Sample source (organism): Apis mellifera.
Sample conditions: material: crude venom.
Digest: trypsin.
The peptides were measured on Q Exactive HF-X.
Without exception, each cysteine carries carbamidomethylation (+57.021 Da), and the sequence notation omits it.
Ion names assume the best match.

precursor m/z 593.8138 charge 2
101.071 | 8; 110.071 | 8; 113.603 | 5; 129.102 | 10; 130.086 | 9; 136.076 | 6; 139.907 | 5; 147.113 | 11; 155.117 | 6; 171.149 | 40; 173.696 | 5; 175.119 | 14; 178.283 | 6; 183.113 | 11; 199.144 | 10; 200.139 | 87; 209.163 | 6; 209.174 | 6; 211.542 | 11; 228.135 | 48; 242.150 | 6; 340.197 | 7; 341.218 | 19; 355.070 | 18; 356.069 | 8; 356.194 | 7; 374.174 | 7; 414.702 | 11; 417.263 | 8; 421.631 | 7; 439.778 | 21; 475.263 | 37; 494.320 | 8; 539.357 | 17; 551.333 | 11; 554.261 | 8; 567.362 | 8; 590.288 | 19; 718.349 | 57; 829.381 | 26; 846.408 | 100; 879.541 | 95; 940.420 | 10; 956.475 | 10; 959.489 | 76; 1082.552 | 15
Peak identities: 175.119 -> y1 +R | 475.263 -> y4 +SVN | 590.288 -> y5 +D | 718.349 -> y6 +Q | 846.408 -> y7 +Q | 959.489 -> y8 +L | 228.135 -> b2 +NL | 341.218 -> b3 +L | 829.381 -> y7-NH3 | 414.702 -> y7-H2O(2+) | 200.139 -> a2 | 242.150 -> int. LQ | 101.071 -> Imm-Q
Rank 1: NLLQQDSVNR
ID confidence: 0.99
Modified residues: none; Formula: C48H83N17O18; Explained intensity: 55%; Backbone bonds with an ion: 6 of 9; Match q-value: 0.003; Organism: Apis mellifera